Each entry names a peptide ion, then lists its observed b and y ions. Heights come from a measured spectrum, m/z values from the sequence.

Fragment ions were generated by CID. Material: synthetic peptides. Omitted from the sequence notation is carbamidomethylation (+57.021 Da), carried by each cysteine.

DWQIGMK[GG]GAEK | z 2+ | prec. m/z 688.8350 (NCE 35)
276.1554; 2 y2+,
302.1135; 15 b2+,
347.1925; 2 y3+,
404.2140; 17 y4+,
417.7105; 2 y7++,
430.1721; 28 b3+,
474.2526; 1 y8++,
515.7424; 2 b8++,
538.2819; 7 y9++,
543.2562; 13 b4+,
600.2776; 5 b5+,
631.3215; 18 y10++,
646.3519; 18 y5+,
731.3181; 6 b6+,
777.3923; 12 y6+,
834.4138; 100 y7+,
947.4979; 46 y8+,
973.4560; 5 b7+,
1030.4774; 1 b8+,
1075.5564; 10 y9+,
1101.5146; 2 b9+,
1230.5571; 4 b10+

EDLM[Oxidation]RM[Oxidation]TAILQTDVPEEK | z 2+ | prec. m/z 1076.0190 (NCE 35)
502.2508; 81 y4+,
601.3192; 81 y5+,
716.3461; 5 y6+,
817.3938; 19 y7+,
945.4524; 14 y8+,
953.9843; 71 y16++,
980.4176; 10 b8+,
1002.9662; 14 b17++,
1011.4977; 14 y17++,
1058.5364; 100 y9+,
1093.5016; 14 b9+,
1171.6205; 5 y10+,
1206.5857; 14 b10+,
1242.6576; 5 y11+,
1334.6443; 14 b11+,
1343.7053; 5 y12+,
1550.7189; 48 b13+,
1649.7874; 38 b14+

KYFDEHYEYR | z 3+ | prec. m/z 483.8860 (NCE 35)
175.1190; 18 y1+,
292.1656; 2 b2+,
315.6477; 3 y4++,
338.1823; 37 y2+,
384.1772; 17 y5++,
410.6848; 17 b6++,
448.6985; 79 y6++,
467.2249; 27 y3+,
492.2165; 2 b7++,
506.2120; 10 y7++,
554.2609; 50 b4+,
556.7378; 10 b8++,
579.7462; 41 y8++,
630.2882; 47 y4+,
638.2695; 2 b9++,
661.2778; 100 y9++,
683.3035; 7 b5+,
767.3471; 4 y5+,
820.3624; 2 b6+,
896.3897; 2 y6+,
1011.4166; 4 y7+

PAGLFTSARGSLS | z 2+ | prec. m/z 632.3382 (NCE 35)
219.1339; 2 y2+,
226.1186; 26 b3+,
339.2027; 34 b4+,
363.1874; 2 y4+,
389.7063; 1 y8++,
451.2481; 6 b9++,
463.2405; 2 y9++,
479.7589; 3 b10++,
486.2711; 33 b5+,
519.2885; 17 y5+,
523.2749; 22 b11++,
548.2933; 3 y11++,
579.8170; 51 b12++,
583.8118; 4 y12++,
587.3188; 14 b6+,
590.3256; 23 y6+,
674.3508; 3 b7+,
677.3577; 45 y7+,
745.3879; 2 b8+,
778.4053; 81 y8+,
901.4890; 9 b9+,
925.4738; 100 y9+,
958.5105; 2 b10+,
1038.5579; 5 y10+,
1045.5425; 9 b11+,
1095.5793; 34 y11+,
1158.6266; 2 b12+,
1166.6165; 9 y12+

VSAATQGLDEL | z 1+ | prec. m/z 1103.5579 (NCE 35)
329.1819; 1 b4+,
376.1714; 3 y3+,
546.2770; 7 y5+,
558.2882; 18 b6+,
615.3097; 4 b7+,
674.3356; 26 y6+,
728.3937; 30 b8+,
775.3832; 40 y7+,
843.4207; 57 b9+,
846.4203; 22 y8+,
917.4575; 25 y9+,
972.4633; 100 b10+,
1004.4895; 5 y10+

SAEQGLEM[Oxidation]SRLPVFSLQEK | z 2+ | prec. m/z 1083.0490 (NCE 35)
404.2140; 7 y3+,
416.1776; 3 b4+,
473.1991; 2 b5+,
517.2980; 12 y4+,
553.2507; 3 b10++,
586.2831; 5 b6+,
604.3301; 39 y5+,
608.8561; 2 y10++,
609.7928; 1 b11++,
652.3721; 2 y11++,
658.3192; 2 b12++,
707.8534; 2 b13++,
715.3257; 9 b7+,
725.8898; 3 y12++,
751.3985; 64 y6+,
781.3876; 5 b14++,
790.4111; 3 y13++,
824.9036; 7 b15++,
846.9531; 2 y14++,
850.4669; 7 y7+,
862.3611; 4 b8+,
875.4638; 16 y15++,
881.4456; 4 b16++,
939.4931; 32 y16++,
945.4749; 11 b17++,
947.5197; 100 y8+,
949.3931; 11 b9+,
1004.0144; 20 y17++,
1009.9962; 27 b18++,
1039.5330; 13 y18++,
1060.6038; 70 y9+,
1105.4943; 29 b10+,
1216.7048; 16 y10+,
1218.5784; 95 b11+,
1303.7368; 20 y11+,
1315.6311; 5 b12+,
1414.6995; 84 b13+,
1450.7722; 27 y12+,
1561.7679; 58 b14+,
1579.8148; 14 y13+,
1648.7999; 22 b15+,
1692.8989; 4 y14+,
1749.9204; 8 y15+,
1761.8840; 51 b16+,
1889.9426; 23 b17+

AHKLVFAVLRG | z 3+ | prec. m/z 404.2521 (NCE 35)
209.1033; 17 b2+,
222.6501; 9 y4++,
225.6448; 5 b4++,
232.1404; 4 y2+,
258.1686; 5 y5++,
275.1790; 12 b5++,
331.7029; 25 y6++,
337.1983; 3 b3+,
345.2245; 79 y3+,
348.7132; 62 b6++,
381.2371; 54 y7++,
384.2318; 33 b7++,
433.7660; 17 b8++,
444.2929; 100 y4+,
450.2823; 9 b4+,
490.3080; 3 b9++,
501.8266; 34 y9++,
515.3300; 99 y5+,
549.3508; 36 b5+,
570.3560; 8 y10++,
662.3984; 22 y6+,
696.4191; 8 b6+,
761.4669; 2 y7+,
767.4563; 6 b7+,
874.5509; 1 y8+

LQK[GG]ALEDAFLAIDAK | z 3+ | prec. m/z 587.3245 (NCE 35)
218.1499; 7 y2+,
242.1499; 5 b2+,
242.6475; 4 b3++,
315.6947; 7 y6++,
333.1768; 18 y3+,
389.2289; 14 y7++,
399.2294; 8 b6++,
424.7475; 4 y8++,
446.2609; 46 y4+,
456.7429; 13 b7++,
482.2609; 4 y9++,
484.2878; 12 b3+,
492.2614; 54 b8++,
517.2980; 100 y5+,
546.7822; 5 y10++,
555.3250; 8 b4+,
565.7957; 48 b9++,
603.3243; 3 y11++,
622.3377; 48 b10++,
630.3821; 70 y6+,
638.8428; 2 y12++,
657.8563; 33 b11++,
668.4090; 16 b5+,
714.3983; 13 b12++,
759.9117; 18 y13++,
771.9117; 14 b13++,
777.4505; 53 y7+,
797.4516; 12 b6+,
807.4303; 6 b14++,
823.9410; 2 y14++,
848.4876; 8 y8+,
912.4785; 5 b7+,
963.5146; 8 y9+,
983.5156; 11 b8+,
1092.5571; 1 y10+,
1130.5841; 5 b9+

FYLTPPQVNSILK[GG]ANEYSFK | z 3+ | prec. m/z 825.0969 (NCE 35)
311.1390; 18 b2+,
381.2133; 1 y3+,
424.2231; 8 b3+,
525.2708; 19 b4+,
544.2766; 2 y4+,
550.7722; 2 y8++,
607.3142; 4 y9++,
622.3235; 1 b5+,
673.3192; 1 y5+,
707.3723; 2 y11++,
719.3763; 1 b6+,
764.3937; 4 y12++,
787.3621; 5 y6+,
808.4457; 2 b13++,
813.9279; 1 y13++,
858.3992; 6 y7+,
926.4836; 7 y15++,
975.0100; 100 y16++,
1025.5338; 36 y17++,
1082.0758; 27 y18++,
1100.5371; 3 y8+,
1164.0890; 2 b19++,
1213.6212; 1 y9+,
1260.6624; 1 b11+